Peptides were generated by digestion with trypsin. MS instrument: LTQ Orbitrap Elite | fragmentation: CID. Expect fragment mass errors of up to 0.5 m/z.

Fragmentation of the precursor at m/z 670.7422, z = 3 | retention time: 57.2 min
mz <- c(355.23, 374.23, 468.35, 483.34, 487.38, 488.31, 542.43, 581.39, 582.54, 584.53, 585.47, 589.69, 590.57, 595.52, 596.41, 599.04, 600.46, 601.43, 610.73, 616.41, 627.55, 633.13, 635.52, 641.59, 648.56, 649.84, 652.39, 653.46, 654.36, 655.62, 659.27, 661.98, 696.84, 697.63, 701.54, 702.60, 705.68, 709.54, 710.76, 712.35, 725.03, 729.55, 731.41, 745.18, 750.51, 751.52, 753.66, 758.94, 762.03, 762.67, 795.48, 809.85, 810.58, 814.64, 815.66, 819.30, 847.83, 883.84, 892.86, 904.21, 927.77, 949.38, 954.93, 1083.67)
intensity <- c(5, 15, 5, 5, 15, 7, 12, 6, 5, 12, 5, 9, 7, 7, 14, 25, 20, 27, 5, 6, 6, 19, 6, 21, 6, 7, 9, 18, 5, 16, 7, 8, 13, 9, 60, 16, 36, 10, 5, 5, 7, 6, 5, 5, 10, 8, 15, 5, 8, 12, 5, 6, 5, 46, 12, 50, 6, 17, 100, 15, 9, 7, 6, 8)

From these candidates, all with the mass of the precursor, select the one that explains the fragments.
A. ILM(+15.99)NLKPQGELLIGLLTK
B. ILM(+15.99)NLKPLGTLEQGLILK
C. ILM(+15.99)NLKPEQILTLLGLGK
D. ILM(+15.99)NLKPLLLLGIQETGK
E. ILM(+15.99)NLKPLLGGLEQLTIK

C, i.e. ILM(+15.99)NLKPEQILTLLGLGK. b and y ions matched in the spectrum: 12 for A, 11 for B, 22 for C, 12 for D and 11 for E.

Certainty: 99%
Annotated peaks: b3 or y4 at 374.23, y5 at 487.38, b9^2+ at 542.43, b10^2+ at 599.04, y6 at 600.46, b5 at 601.43, y12^2+ at 641.59, b11^2+ at 655.62, y7 at 701.54, y7 M+1 at 702.60, y13^2+ at 705.68, b6 at 729.55, y14^2+ at 762.03, b13^2+ at 762.67, y8 at 814.64, y8 M+1 at 815.66, y15^2+ or b14^2+ at 819.30, y16^2+ at 892.86, b16^2+ at 904.21, y9 at 927.77, b9 at 1083.67